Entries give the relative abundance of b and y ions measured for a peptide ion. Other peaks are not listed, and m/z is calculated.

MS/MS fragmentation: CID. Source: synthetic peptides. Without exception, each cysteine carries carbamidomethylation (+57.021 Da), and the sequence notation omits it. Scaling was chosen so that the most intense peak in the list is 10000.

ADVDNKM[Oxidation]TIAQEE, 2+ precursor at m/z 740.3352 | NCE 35
277.103[1100] y2;
395.674[100] b7(2+);
401.167[400] b4;
405.162[1100] y3;
476.199[4900] y4;
483.234[100] y8(2+);
502.740[300] b9(2+);
515.210[500] b5;
538.258[200] b10(2+);
540.255[100] y9(2+);
589.283[1600] y5;
597.769[700] y10(2+);
602.287[1400] b11(2+);
643.305[300] b6;
647.303[700] y11(2+);
666.809[6699] b12(2+);
690.330[700] y6;
704.817[800] y12(2+);
790.340[300] b7;
837.366[800] y7;
891.388[1200] b8;
965.461[800] y8;
1004.472[10000] b9;
1075.509[4099] b10;
1079.504[900] y9;
1194.531[200] y10;
1203.567[3601] b11

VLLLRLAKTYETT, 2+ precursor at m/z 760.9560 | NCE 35
326.244[600] b3;
350.156[200] y3;
439.328[200] b4;
454.326[200] b8(2+);
504.850[700] b9(2+);
513.219[500] y4;
541.796[600] y9(2+);
586.382[1000] b10(2+);
595.429[2100] b5;
598.338[500] y10(2+);
614.267[800] y5;
650.903[2800] b11(2+);
654.880[1400] y11(2+);
701.427[3701] b12(2+);
708.513[2500] b6;
711.422[1200] y12(2+);
742.362[3501] y6;
779.550[10000] b7;
813.399[600] y7;
907.645[7798] b8;
926.483[600] y8;
1008.693[2200] b9;
1082.584[500] y9;
1171.756[1700] b10;
1195.668[500] y10;
1300.799[600] b11;
1308.752[500] y11

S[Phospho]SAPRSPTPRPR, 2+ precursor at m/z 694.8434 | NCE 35
272.172[1000] y2;
405.733[200] y7(2+);
432.684[200] b8(2+);
481.211[700] b9(2+);
483.783[100] y8(2+);
525.326[3501] y4;
532.310[2700] y9(2+);
559.261[1000] b10(2+);
567.828[10000] y10(2+);
579.229[600] b5;
607.788[1000] b11(2+);
611.344[3701] y11(2+);
626.373[700] y5;
666.261[800] b6;
723.426[1899] y6;
810.458[900] y7;
864.361[600] b8;
1063.612[100] y9;
1117.515[500] b10;
1134.649[100] y10;
1214.568[200] b11

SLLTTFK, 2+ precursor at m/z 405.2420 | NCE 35
147.113[200] y1;
201.123[3899] b2;
305.184[200] y5(2+);
314.207[700] b3;
361.726[300] y6(2+);
395.229[1100] y3;
496.277[1801] y4;
609.361[10000] y5;
663.371[100] b6

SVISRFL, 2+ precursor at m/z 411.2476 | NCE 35
187.108[3401] b2;
279.170[200] y2;
300.192[800] b3;
318.197[1899] y5(2+);
345.700[100] b6(2+);
387.224[200] b4;
435.271[300] y3;
522.303[2200] y4;
543.325[200] b5;
635.388[10000] y5;
690.393[500] b6

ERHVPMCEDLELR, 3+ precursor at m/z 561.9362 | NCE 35
175.119[400] y1;
209.126[100] y3(2+);
261.643[400] b4(2+);
265.668[100] y4(2+);
286.151[500] b2;
288.203[3601] y2;
310.169[1200] b5(2+);
375.689[1000] b6(2+);
387.703[100] y6(2+);
417.246[1200] y3;
423.210[1600] b3;
455.705[1700] b7(2+);
467.719[800] y7(2+);
520.226[1400] b8(2+);
522.278[10000] b4;
530.330[2800] y4;
533.239[3401] y8(2+);
577.740[1400] b9(2+);
581.765[7900] y9(2+);
619.331[300] b5;
631.299[1300] y10(2+);
634.282[700] b10(2+);
645.357[5298] y5;
698.803[3301] b11(2+);
699.829[800] y11(2+);
750.372[1100] b6;
755.345[300] b12(2+);
774.399[3000] y6;
910.402[100] b7;
934.430[3301] y7;
1065.470[700] y8;
1162.523[500] y9

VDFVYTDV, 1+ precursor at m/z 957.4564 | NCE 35
362.171[800] b3;
461.239[800] b4;
497.224[1700] y4;
596.293[1100] y5;
624.303[3101] b5;
725.350[2000] b6;
743.361[800] y6;
840.377[10000] b7;
858.388[1000] y7

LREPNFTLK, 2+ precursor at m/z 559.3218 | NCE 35
260.197[2307] y2;
270.192[1538] b2;
361.245[1731] y3;
379.203[192] b6(2+);
399.235[2500] b3;
424.729[192] y7(2+);
429.727[2115] b7(2+);
486.269[961] b8(2+);
496.288[577] b4;
502.780[2115] y8(2+);
508.313[961] y4;
610.331[1923] b5;
622.356[192] y5;
719.409[3845] y6;
757.399[2693] b6;
848.451[2115] y7;
858.447[6924] b7;
971.531[10000] b8